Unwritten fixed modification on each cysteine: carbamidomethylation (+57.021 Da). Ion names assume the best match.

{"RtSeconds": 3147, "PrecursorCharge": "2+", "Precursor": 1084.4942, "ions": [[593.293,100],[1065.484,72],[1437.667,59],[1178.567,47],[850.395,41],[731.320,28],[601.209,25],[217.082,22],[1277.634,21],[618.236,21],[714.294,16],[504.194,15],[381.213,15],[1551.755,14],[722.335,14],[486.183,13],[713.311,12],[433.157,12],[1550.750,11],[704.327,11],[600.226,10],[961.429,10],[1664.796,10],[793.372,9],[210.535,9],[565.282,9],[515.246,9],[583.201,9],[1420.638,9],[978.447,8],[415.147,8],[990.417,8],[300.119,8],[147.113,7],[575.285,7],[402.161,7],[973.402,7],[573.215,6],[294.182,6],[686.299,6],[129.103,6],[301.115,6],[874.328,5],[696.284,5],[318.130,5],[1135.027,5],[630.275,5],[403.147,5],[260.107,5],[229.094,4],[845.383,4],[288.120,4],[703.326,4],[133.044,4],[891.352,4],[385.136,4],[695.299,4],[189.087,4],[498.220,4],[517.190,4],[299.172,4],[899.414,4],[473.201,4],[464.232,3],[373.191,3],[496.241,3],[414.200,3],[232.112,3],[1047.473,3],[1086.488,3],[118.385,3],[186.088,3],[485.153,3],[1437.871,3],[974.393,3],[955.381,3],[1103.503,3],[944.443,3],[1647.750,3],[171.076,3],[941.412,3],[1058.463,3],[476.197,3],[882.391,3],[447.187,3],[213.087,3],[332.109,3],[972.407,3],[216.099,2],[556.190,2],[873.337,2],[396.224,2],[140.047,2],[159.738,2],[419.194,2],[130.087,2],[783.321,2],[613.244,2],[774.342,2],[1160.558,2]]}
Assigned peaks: 129.103 (y1-18); 130.087 (y1-17); 133.044 (C(cam) immonium); 147.113 (y1); 186.088 (int. AN); 189.087 (a2); 213.087 (int. PD); 216.099 (int. SQ); 217.082 (b2); 232.112 (int. CV-28); 260.107 (int. CV); 288.120 (int. TDA); 294.182 (y2); 299.172 (int. ANI); 300.119 (b3-18); 301.115 (int. DAN); 318.130 (b3); 332.109 (int. DTD); 373.191 (int. ICV); 381.213 (y3); 402.161 (int. TDAN); 403.147 (int. DTDA); 414.200 (int. DANI); 415.147 (b4-18); 433.157 (b4); 447.187 (int. PDSF); 476.197 (a5); 486.183 (b5-18); 496.241 (y4); 504.194 (b5); 575.285 (y5-18); 593.293 (y5); 600.226 (b6-18); 601.209 (b6-17); 618.236 (b6); 703.326 (a7); 704.327 (y6-18); 713.311 (b7-18); 714.294 (b7-17); 722.335 (y6); 731.320 (b7); 793.372 (y7); 850.395 (y8); 873.337 (b8-18); 874.328 (b8-17); 891.352 (b8); 961.429 (y9-17); 972.407 (b9-18); 973.402 (b9-17); 978.447 (y9); 990.417 (b9); 1047.473 (y10-18); 1065.484 (y10); 1103.503 (b10); 1160.558 (y11-18); 1178.567 (y11); 1277.634 (y12); 1420.638 (y13-17); 1437.667 (y13); 1550.750 (y14); 1551.755 (y14 13C); 1664.796 (y15)
Peptide: TDTDANICVISQGAEPDSFK - high, 99%
PTMs: only the fixed ones | Monoisotopic mass: 2166.9739 Da | Intensity explained: 84% | Cleavages seen: 18 of 19 | Source protein: Adseverin-like (LOC116296709, A0A6P8I6H3) | Location: 716-735 | Observed mass: 2166.974 Da | Order not fixed by the main ion series: T1-D2

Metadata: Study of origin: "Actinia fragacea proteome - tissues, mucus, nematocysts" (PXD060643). Sample from Actinia fragacea. Enzymatic digestion was performed using trypsin. Fragmentation: HCD; instrument: Q Exactive HF.